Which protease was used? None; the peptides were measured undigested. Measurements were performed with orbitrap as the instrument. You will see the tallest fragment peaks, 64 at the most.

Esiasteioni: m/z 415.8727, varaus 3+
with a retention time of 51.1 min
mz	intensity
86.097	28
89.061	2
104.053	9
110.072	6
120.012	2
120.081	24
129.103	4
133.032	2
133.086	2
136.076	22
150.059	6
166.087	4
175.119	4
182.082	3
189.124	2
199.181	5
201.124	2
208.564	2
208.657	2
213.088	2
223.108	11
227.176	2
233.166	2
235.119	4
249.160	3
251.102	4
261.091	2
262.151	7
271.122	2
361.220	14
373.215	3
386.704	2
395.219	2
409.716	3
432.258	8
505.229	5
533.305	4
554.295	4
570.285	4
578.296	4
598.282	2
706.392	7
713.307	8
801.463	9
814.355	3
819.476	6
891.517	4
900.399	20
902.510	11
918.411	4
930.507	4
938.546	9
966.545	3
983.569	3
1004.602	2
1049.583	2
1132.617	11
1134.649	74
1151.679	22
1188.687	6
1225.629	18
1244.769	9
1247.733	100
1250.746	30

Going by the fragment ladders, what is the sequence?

In neutral form, the 3+ precursor at m/z 415.8727 has a mass of 1244.596 Da.

y series from the C-terminal end, starting value H2O + H+ (19.018):
y1 175.119: +156.101 = R
y2 262.151: +87.032 = S
y3 361.220: +99.069 = V
y4 432.258: +71.038 = A
y5 533.305: +101.047 = T
Intact peptide (MH+) less the final y ion: 712.30 = a stretch that the mass alone does not identify

The b-ion series, read from the N-terminus, with a start of 1.007 (one proton):
b ion 598.282: +597.275 = a stretch that the mass alone does not identify
b ion 713.307: +115.025 = D
b ion 814.355: +101.048 = T

Sequence with mass gaps: {597.275}DTAVSR.

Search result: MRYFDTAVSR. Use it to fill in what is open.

597.275: MRYF, 597.273 by calculation
Its calculated mass is 1244.597 Da, and the precursor gives 1244.596.

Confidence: secure, 99%
Peak identities: 104.053 (imm(M)), 120.081 (imm(F)), 136.076 (imm(Y)), 175.119 (y1), 262.151 (y2), 271.122 (b2-NH3), 361.220 (y3), 432.258 (y4), 533.305 (y5), 570.285 (a4), 598.282 (b4), 713.307 (b5), 814.355 (b6)